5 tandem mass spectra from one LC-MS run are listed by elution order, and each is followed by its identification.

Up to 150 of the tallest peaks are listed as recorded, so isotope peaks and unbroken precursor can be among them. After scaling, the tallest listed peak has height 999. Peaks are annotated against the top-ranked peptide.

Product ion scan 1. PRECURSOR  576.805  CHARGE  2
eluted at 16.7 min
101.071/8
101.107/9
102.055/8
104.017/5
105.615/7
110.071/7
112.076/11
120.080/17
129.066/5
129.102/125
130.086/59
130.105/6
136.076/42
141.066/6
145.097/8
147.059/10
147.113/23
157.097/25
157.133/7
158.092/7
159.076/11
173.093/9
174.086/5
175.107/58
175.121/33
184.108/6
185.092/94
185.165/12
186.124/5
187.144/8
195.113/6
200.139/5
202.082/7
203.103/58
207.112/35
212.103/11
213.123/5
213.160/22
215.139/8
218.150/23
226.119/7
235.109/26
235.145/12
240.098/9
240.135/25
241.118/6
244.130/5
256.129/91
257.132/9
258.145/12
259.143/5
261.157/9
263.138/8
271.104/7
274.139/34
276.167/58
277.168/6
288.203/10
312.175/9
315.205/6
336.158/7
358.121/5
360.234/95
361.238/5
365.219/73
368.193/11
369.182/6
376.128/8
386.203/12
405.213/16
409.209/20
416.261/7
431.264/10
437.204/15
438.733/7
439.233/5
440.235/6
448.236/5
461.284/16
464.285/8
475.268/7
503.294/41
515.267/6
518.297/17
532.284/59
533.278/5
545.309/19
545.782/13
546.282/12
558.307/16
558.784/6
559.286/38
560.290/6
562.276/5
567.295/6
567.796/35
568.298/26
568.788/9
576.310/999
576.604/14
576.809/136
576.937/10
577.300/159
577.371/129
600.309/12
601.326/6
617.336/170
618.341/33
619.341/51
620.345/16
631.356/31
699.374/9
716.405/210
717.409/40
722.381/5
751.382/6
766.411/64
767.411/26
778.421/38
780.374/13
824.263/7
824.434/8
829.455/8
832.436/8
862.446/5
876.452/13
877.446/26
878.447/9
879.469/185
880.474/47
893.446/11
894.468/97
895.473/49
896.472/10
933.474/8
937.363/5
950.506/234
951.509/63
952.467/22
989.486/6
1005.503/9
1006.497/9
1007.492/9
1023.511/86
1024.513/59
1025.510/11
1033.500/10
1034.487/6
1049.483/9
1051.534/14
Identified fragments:
950.506 y8
716.405 y6
879.469 y7
617.336 y5
185.092 b2-H2O
256.129 b3-H2O
951.509 y8 isotope
203.103 b2
175.107 a2
880.474 y7 isotope
136.076 immonium Y
503.294 y4
717.409 y6 isotope
207.112 int(AY-CO)
567.796 precursor-H2O 2+
274.139 b3
618.341 y5 isotope
175.121 y1
235.109 int(AY)
568.298 precursor-H2O 2+ isotope
409.209 a4
437.204 b4
600.309 y5-NH3
235.145 int(YV-CO)
288.203 y2
173.093 int(TA)
257.132 b3-H2O isotope
699.374 y6-NH3
933.474 y8-NH3
145.097 int(TA-CO)
263.138 int(YV)
101.071 immonium Q
416.261 y3
158.092 y1-NH3
202.082 int(NS)
336.158 int(TAY)
440.235 y7 2+
174.086 int(NS-CO)
862.446 y7-NH3
Top hit: TTAYVNSQLR [firm, 99%]
From protein: DUF4270 domain-containing protein (Celly_1049, F0RES3)

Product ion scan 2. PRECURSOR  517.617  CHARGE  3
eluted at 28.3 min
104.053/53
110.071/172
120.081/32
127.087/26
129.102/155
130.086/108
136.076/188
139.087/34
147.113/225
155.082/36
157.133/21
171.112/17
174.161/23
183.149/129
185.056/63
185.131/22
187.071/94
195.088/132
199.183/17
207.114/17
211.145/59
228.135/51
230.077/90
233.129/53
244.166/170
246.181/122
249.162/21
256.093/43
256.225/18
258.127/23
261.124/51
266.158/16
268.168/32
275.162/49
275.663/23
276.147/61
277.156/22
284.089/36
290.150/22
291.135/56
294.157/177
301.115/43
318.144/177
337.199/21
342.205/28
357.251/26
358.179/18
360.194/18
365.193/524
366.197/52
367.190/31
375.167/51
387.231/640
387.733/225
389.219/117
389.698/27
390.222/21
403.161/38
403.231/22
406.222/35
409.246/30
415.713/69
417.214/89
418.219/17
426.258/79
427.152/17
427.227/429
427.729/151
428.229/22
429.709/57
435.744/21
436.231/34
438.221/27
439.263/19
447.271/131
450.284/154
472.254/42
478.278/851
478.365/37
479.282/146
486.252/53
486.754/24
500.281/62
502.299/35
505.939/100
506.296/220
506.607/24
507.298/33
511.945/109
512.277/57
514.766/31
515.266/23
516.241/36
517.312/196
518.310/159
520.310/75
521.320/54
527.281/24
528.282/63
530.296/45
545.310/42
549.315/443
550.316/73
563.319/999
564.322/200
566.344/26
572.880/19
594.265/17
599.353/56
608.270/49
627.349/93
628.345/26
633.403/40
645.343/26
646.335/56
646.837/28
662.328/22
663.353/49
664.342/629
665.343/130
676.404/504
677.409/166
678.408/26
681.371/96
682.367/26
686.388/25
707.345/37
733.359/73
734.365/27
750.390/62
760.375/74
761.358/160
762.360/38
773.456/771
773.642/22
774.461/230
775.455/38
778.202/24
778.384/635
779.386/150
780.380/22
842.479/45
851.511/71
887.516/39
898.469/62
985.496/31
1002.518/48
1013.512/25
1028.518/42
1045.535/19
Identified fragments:
563.319 y5
478.278 b5
773.456 y7
387.231 y7 2+
778.384 b8
664.342 b7
365.193 b4
676.404 y6
549.315 b6
774.461 y7 isotope
387.733 y7 2+ isotope
147.113 y1
506.296 y4
564.322 y5 isotope
136.076 immonium Y
294.157 b3
318.144 int(GPY)
110.071 immonium H
677.409 y6 isotope
761.358 b8-NH3
129.102 y1-H2O
450.284 a5
779.386 b8 isotope
479.282 b5 isotope
195.088 b2
665.343 b7 isotope
183.149 int(PL-CO)
246.181 y2
511.945 precursor-NH3 3+
130.086 y1-NH3
187.071 int(AD)
627.349 int(PLGPYV)
230.077 int(DN)
417.214 int(GPYV)
760.375 b8-H2O
550.316 b6 isotope
528.282 y10-H2O 2+
750.390 a8
276.147 b3-H2O
211.145 int(PL)
429.709 b9-NH3 2+
512.277 precursor-NH3 3+ isotope
646.335 b7-H2O
521.320 a6
233.129 int(PY-CO)
486.252 b10-NH3 2+
366.197 b4 isotope
261.124 int(PY)
228.135 int(GVA)
275.162 b6 2+
1002.518 y9
301.115 int(ADN)
1028.518 b11-NH3
762.360 b8-NH3 isotope
155.082 int(GP)
507.298 y4 isotope
268.168 int(PLG)
514.766 b11-NH3 2+
985.496 y9-NH3
409.246 y3
389.698 b8 2+
438.221 b9 2+
127.087 int(GP-CO)
678.408 y6 2nd isotope
486.754 b10-NH3 2+ isotope
275.663 b6 2+ isotope
515.266 b11-NH3 2+ isotope
185.131 int(AI)
337.199 a4
435.744 y8-NH3 2+
157.133 int(AI-CO)
1045.535 b11
360.194 int(PYV)
418.219 int(GPYV) isotope
171.112 int(VA)
266.158 a3
Top hit: HGVAIADNPLGPYVK [firm, 99%]
From protein: Glycosyl hydrolase family 32 domain protein (Celly_0406, F0RIB5)

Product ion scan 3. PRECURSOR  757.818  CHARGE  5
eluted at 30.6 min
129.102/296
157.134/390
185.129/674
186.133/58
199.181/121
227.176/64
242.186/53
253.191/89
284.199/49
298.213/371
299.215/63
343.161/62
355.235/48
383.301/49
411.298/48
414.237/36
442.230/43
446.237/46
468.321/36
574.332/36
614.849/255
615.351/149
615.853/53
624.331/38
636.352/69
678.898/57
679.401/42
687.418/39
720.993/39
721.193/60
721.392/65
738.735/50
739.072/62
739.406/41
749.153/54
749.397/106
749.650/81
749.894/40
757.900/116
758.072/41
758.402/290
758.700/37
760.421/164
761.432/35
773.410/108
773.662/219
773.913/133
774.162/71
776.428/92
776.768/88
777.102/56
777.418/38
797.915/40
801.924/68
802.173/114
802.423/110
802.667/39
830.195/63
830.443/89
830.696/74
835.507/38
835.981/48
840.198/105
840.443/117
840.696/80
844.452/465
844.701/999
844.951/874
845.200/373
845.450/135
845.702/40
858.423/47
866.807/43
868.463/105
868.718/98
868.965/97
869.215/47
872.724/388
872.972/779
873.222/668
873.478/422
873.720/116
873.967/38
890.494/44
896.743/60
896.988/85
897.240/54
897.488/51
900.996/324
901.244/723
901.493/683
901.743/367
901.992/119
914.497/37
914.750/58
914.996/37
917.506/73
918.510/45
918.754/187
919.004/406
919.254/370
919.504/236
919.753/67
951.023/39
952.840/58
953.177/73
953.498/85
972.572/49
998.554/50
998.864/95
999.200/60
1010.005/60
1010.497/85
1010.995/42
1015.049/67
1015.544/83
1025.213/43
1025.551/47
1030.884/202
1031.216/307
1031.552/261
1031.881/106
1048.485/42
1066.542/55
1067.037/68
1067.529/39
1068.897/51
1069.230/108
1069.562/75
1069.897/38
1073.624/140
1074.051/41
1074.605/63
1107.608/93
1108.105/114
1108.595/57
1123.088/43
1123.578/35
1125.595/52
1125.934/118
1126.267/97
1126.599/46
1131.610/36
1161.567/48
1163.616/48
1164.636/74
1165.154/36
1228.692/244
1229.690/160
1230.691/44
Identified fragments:
185.129 b2
157.134 a2
298.213 b3
1031.216 y29 3+ isotope
129.102 y1-H2O
1031.552 y29 3+ 2nd isotope
614.849 y11 2+
1228.692 y11
1030.884 y29 3+
1229.690 y11 isotope
615.351 y11 2+ isotope
1073.624 b11
1125.934 y32 3+ isotope
1108.105 y20 2+ isotope
1069.230 y30 3+ isotope
1031.881 y29 3+ 3rd isotope
1126.267 y32 3+ 2nd isotope
1107.608 y20 2+
776.428 y21 3+
776.768 y21 3+ isotope
1015.544 y18 2+ isotope
1069.562 y30 3+ 2nd isotope
917.506 y8
953.177 y27 3+ isotope
1015.049 y18 2+
721.392 y34 5+ 2nd isotope
299.215 b3 isotope
739.072 y20 3+ isotope
721.193 y34 5+ isotope
952.840 y27 3+
186.133 b2 isotope
678.898 y12 2+
777.102 y21 3+ 2nd isotope
615.853 y11 2+ 2nd isotope
1125.595 y32 3+
1068.897 y30 3+
738.735 y20 3+
383.301 a4
284.199 int(LLG)
355.235 int(ALLG)
411.298 b4
1126.599 y32 3+ 3rd isotope
446.237 y4
918.510 y8 isotope
1230.691 y11 2nd isotope
679.401 y12 2+ isotope
739.406 y20 3+ 2nd isotope
720.993 y34 5+
687.418 y6
1069.897 y30 3+ 3rd isotope
835.507 y15 2+
777.418 b16-H2O 2+
468.321 b5
574.332 y5
Top hit: IALLGINPHSGDNGVIGKEDDTVLKPTITELKNQGK [firm, 99%]
From protein: 4-hydroxythreonine-4-phosphate dehydrogenase (Celly_1271, F0RGS0)
Likely interfering peptide: VGDAVTVLPSLTQSK [z=2] - b4 343.161, b5 442.230, y7 760.421, y9 972.572

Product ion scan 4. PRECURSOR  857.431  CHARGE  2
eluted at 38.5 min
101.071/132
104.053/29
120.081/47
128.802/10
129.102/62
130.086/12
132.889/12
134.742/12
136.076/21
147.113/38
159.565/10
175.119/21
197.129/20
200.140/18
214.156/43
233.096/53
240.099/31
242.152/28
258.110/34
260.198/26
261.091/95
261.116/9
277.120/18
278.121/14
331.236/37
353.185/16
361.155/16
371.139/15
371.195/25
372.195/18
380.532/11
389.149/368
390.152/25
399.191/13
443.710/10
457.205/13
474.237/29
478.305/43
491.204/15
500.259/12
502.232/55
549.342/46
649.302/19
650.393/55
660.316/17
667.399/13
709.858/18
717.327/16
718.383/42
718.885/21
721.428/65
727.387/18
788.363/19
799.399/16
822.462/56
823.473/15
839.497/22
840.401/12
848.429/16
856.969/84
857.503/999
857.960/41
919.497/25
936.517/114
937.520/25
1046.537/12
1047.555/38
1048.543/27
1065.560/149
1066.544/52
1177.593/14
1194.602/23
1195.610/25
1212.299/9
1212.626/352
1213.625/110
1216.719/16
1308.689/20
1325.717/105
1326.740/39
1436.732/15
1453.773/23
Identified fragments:
389.149 b3
1212.626 y11
1065.560 y10
101.071 immonium Q
936.517 y9
1213.625 y11 isotope
1325.717 y12
261.091 b2
721.428 y7
129.102 y1-H2O
650.393 y6
502.232 b4
233.096 a2
120.081 immonium F
549.342 y5
478.305 y4
214.156 int(QI-CO)
718.383 y13-H2O 2+
1047.555 y10-H2O
147.113 y1
331.236 y3
258.110 int(EQ)
240.099 int(EQ-H2O)
474.237 a4
104.053 immonium M
242.152 int(QI)
1048.543 y10-NH3
260.198 y2
371.195 int(EQI)
937.520 y9 isotope
919.497 y9-NH3
1195.610 y11-NH3
390.152 b3 isotope
1453.773 y13
1194.602 y11-H2O
718.885 y13-H2O 2+ isotope
1308.689 y12-NH3
649.302 b5
277.120 int(FE)
727.387 y13 2+
361.155 a3
353.185 int(EQI-H2O)
848.429 precursor-H2O 2+
1436.732 y13-NH3
371.139 b3-H2O
130.086 y1-NH3
Top hit: MEQIFENTATAFALK [firm, 99%]
From protein: Proline dehydrogenase (Celly_2975, F0RCR0)

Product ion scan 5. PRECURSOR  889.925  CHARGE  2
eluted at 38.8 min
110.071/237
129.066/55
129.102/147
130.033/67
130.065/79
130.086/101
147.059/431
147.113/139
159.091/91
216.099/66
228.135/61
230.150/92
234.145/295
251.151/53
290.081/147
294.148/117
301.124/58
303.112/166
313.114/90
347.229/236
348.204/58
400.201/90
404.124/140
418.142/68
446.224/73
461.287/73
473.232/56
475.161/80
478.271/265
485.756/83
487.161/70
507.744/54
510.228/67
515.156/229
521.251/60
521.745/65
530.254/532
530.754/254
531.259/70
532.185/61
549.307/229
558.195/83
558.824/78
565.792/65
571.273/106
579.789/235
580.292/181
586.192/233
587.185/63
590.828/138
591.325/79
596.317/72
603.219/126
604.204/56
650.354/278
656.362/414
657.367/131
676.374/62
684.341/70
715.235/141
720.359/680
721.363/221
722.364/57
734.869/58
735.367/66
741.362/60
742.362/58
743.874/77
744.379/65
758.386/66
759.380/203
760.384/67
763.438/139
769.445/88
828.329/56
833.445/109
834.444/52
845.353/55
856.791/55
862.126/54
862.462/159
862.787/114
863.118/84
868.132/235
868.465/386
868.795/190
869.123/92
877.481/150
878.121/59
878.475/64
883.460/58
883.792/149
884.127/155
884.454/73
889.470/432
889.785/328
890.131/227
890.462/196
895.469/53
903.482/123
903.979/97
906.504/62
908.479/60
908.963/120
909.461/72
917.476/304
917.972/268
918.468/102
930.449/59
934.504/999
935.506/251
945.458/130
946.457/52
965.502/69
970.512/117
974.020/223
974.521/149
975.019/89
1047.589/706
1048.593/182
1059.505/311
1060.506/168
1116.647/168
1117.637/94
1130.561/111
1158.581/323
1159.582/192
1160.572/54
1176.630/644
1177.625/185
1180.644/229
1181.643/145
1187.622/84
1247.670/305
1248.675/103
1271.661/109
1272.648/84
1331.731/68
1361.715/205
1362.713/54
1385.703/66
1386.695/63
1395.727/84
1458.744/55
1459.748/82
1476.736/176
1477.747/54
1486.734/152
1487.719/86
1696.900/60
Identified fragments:
934.504 y9
1047.589 y10
1176.630 y11
1247.670 y12
917.476 y9-NH3
234.145 y2
650.354 y6
478.271 y4
935.506 y9 isotope
347.229 y3
586.192 b6-NH3
515.156 b5-NH3
549.307 y5
1361.715 y13
1177.625 y11 isotope
1048.593 y10 isotope
1476.736 y14
303.112 b3
877.481 y8
129.102 y1-H2O
715.235 b7-NH3
404.124 int(C[+71.0371]DN)
147.113 y1
763.438 y7
603.219 b6
1248.675 y12 isotope
130.086 y1-NH3
475.161 int(AC[+71.0371]DN)
418.142 b4
532.185 b5
845.353 b8
129.066 b2
1477.747 y14 isotope
1362.713 y13 isotope
Top hit: GAC[+71.0371]DNAELGNLTAMLSK [good, 90%]

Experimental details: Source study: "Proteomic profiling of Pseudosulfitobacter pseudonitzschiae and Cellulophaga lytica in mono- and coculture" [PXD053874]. The study's record names Cellulophaga lytica and Pseudosulfitobacter pseudonitzschiae. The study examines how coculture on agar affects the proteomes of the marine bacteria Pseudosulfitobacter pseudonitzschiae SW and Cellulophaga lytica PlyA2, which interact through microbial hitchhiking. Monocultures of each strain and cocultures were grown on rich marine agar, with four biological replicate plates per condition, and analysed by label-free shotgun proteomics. The sample: material: cells from agar colonies; medium: RMAR agar (1.2% agar). The enzyme used for digestion was trypsin. Fragmentation: HCD; instrument: Orbitrap Exploris 480.